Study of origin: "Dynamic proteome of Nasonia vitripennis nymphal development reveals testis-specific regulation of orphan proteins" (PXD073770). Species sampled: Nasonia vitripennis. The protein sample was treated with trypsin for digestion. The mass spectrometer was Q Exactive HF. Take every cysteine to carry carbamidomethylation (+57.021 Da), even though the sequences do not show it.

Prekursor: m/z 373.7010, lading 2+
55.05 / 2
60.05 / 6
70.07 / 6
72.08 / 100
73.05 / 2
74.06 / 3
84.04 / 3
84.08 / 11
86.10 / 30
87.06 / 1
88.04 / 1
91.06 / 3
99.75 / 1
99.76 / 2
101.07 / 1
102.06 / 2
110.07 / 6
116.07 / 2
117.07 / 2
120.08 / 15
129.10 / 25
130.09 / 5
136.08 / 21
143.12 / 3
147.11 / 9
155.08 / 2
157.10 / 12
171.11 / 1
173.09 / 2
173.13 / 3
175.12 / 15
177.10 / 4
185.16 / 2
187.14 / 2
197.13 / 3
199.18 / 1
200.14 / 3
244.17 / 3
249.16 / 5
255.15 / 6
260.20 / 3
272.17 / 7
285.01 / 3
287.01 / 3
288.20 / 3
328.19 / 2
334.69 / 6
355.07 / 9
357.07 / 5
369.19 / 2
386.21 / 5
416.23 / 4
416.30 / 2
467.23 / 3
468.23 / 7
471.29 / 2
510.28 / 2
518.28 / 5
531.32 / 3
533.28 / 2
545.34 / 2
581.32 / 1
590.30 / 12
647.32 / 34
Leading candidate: VGGFNPR, probability 0.99
Monoisotopic mass: 745.3871 Da
Mass error: +0.4 ppm
Cleavages seen: 6 of 6
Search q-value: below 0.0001
Observed mass: 745.387 Da
Annotated peaks:
y1: 175.12
y2: 272.17
y3: 386.21
y4: 533.28
y5: 590.30
y6: 647.32
b2: 157.10
y2-NH3: 255.15
y3-NH3: 369.19
a2: 129.10
immonium P: 70.07
immonium V: 72.08
immonium N: 87.06
immonium F: 120.08